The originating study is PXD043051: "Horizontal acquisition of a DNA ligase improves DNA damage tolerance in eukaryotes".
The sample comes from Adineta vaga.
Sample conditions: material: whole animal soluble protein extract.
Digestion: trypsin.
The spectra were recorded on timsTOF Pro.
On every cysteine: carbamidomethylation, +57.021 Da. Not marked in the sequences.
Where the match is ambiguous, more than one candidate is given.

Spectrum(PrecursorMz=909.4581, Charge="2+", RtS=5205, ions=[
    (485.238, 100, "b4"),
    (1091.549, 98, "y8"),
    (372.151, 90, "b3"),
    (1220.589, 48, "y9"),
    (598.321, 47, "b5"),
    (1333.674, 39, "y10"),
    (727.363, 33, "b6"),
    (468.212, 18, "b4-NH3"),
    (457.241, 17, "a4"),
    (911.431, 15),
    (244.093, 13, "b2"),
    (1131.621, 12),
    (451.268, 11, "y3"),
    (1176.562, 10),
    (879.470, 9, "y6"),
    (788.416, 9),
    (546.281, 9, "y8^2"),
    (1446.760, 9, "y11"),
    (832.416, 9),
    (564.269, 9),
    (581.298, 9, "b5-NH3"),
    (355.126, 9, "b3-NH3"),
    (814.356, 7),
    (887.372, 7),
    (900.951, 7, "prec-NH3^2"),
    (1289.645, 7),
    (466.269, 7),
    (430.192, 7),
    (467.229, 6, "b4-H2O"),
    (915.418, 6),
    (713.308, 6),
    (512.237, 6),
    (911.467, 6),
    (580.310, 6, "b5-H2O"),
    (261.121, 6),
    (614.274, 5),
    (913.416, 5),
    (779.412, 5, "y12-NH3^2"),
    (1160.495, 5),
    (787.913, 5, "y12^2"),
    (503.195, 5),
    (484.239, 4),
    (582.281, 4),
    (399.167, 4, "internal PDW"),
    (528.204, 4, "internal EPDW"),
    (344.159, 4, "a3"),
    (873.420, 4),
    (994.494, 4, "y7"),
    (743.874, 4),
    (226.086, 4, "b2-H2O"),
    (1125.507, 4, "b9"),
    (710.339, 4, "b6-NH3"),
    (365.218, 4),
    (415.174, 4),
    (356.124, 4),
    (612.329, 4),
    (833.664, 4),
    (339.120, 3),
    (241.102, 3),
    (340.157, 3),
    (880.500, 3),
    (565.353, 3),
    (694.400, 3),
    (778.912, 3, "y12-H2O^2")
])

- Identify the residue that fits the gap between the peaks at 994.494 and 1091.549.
  The spacing comes out at 97.055. That corresponds to proline (P), residue mass 97.053.

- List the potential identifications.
  DQQIIEPDWEIYLR, firm, 99%

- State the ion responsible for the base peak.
  The signal at m/z 485.238 corresponds to b4, namely the first 4 residues (DQQI), charge 1+.

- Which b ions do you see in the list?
  b2, b3, b4, b5, b6 and b9.

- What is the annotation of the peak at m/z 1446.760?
  m/z 1446.760, ion y11, the last 11 residues (IIEPDWEIYLR), charge 1+.